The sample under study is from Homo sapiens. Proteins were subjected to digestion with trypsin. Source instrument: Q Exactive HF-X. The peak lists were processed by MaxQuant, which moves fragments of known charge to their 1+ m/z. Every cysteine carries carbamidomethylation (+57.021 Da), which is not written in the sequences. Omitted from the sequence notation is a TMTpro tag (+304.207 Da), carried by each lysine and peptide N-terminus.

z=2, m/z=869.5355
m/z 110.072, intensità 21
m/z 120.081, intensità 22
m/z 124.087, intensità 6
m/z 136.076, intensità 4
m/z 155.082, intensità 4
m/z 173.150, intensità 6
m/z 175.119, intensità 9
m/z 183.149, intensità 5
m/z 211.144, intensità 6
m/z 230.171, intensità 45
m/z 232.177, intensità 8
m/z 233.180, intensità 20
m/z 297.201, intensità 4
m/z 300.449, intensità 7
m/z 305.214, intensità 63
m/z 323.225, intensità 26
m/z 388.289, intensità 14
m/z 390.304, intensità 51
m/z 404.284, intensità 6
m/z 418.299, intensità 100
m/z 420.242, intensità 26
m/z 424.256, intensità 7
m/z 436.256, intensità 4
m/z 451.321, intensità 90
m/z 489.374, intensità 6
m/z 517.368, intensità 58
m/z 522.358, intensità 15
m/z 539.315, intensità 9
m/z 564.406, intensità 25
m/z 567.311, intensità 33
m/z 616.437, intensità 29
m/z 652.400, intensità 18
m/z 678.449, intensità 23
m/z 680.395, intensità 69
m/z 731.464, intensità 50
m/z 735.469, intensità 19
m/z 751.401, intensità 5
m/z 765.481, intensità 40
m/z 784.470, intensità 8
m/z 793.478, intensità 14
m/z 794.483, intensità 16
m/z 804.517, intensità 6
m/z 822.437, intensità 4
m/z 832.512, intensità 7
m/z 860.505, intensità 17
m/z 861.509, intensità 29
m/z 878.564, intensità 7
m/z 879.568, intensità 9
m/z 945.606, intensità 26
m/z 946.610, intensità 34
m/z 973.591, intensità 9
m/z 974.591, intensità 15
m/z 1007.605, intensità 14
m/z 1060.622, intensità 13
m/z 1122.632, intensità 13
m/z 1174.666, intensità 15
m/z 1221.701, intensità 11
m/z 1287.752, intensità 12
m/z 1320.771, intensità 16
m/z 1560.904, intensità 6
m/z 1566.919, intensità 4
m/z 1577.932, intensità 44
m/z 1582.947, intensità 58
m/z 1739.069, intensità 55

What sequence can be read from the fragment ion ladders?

In neutral form, the 2+ precursor at m/z 869.5355 has a mass of 1737.056 Da.

y series, C-terminal residue first, counted from water plus a proton (19.018):
y1 451.321: +432.303 = K(+304.21)
y2 564.406: +113.085 = L/I
y3 678.449: +114.043 = N
y4 765.481: +87.032 = S
y5 878.564: +113.083 = L/I
y6 1007.605: +129.041 = E
y7 1122.632: +115.027 = D
y8 1221.701: +99.069 = V
y9 1320.771: +99.070 = V
Beyond the last y ion, up to the whole peptide (MH+): 417.29 = L/I with the terminal +304.21

b series, N-terminal residue first, counted from a proton (1.007):
b1 418.299: +417.292 = L/I with the terminal +304.21
b2 517.368: +99.069 = V
b3 616.437: +99.069 = V
b4 731.464: +115.027 = D
b5 860.505: +129.041 = E
b6 973.591: +113.086 = L/I
b7 1060.622: +87.031 = S
b8 1174.666: +114.044 = N
b9 1287.752: +113.086 = L/I
Difference between MH+ less water and the last b ion: 432.30 = K(+304.21)

The match is the peptide IVVDELSNLK. Its calculated mass is 1737.053 Da. These steps cannot tell L from I.

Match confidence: high, 99%
Ions assigned:
  451.321 y1
  564.406 y2
  678.449 y3
  765.481 y4
  878.564 y5
  1007.605 y6
  1122.632 y7
  1221.701 y8
  1320.771 y9
  418.299 b1
  517.368 b2
  616.437 b3
  731.464 b4
  860.505 b5
  973.591 b6
  1060.622 b7
  1174.666 b8
  1287.752 b9
  390.304 a1
  489.374 a2
  832.512 a5
  305.214 whole tag